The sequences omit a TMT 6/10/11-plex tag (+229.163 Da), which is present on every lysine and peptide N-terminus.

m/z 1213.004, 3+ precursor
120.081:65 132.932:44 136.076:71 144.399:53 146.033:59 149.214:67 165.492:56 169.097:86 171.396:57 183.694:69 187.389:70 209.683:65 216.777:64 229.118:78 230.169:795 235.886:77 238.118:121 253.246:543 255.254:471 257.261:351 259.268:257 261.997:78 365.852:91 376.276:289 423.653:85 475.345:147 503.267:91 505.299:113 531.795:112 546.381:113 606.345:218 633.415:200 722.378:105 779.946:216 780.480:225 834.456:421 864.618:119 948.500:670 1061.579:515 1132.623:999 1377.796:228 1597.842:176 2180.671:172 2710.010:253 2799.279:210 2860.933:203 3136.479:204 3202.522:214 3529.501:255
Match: GFATIDNLALVNVEGTGMAGVPGTASAIFSAVK
P(correct): 90%
Mods: only the fixed ones
Molecular formula: C157[13C]8H268N38[15N]2O49S
Calculated mass: 3635.9639 Da
Explained intensity: 50%
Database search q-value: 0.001
Peak annotations:
y1+ 376.28
y2+ 475.35
y3+ 546.38
y4+ 633.42
y5+ 780.48
y12+ 1377.80
b3+ 505.30
b4+ 606.35
b6+ 834.46
b7+ 948.50
b8+ 1061.58
b9+ 1132.62
internal-ID 229.12
immonium F 120.08
whole tag 230.17

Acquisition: The material is from Lathyrus oleraceus subsp. oleraceus. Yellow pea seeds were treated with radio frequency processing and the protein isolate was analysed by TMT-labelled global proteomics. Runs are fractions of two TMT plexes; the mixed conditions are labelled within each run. Recorded for this sample: material: seed protein isolate. Protease: trypsin. Mass spectrometer: Q Exactive.